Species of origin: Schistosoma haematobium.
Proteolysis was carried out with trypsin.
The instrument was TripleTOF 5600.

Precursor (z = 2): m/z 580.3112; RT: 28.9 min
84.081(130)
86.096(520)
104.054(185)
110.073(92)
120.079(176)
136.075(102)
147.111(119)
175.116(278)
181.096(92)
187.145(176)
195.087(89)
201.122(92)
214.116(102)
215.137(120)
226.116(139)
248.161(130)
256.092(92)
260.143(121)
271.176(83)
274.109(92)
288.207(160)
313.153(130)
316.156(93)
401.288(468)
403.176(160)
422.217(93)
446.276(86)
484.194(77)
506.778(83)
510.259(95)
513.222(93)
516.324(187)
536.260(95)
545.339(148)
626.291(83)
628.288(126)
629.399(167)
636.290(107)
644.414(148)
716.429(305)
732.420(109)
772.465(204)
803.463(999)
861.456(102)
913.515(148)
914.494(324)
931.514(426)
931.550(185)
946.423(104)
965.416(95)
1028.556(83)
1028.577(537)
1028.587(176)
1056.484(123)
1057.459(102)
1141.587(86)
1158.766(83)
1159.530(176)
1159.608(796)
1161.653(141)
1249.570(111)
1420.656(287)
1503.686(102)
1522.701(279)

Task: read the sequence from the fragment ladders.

The precursor is at m/z 580.3112, its charge is 2+, and its neutral mass is 1158.608 Da.

Start at 19.018 (water plus a proton) and follow the y series from the C-terminus:
y1 175.116: +156.098 = R
y2 288.207: +113.091 = L/I
y3 401.288: +113.081 = L/I
y4 516.324: +115.036 = D
y5 629.399: +113.075 = L/I
y6 716.429: +87.030 = S
y7 803.463: +87.034 = S
y8 931.514: +128.051 = Q
y9 1028.577: +97.063 = P
Interval from the last y ion to the full peptide (MH+): 131.04 = M

The peptide in the match is MPQSSLDIIR, at 1158.607 Da by calculation. Telling L from I takes more than these masses.

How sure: firm, 99%
Fragment annotation: 175.116: y1; 288.207: y2; 401.288: y3; 516.324: y4; 629.399: y5; 716.429: y6; 803.463: y7; 931.514: y8; 1028.577: y9; 271.176: y2-NH3; 913.515: y8-H2O; 914.494: y8-NH3; 513.222: b5-H2O; 626.291: b6-H2O; 1159.608: precursor; 201.122: internal-SL; 313.153: internal-PQS; 86.096: immonium L/I; 104.054: immonium M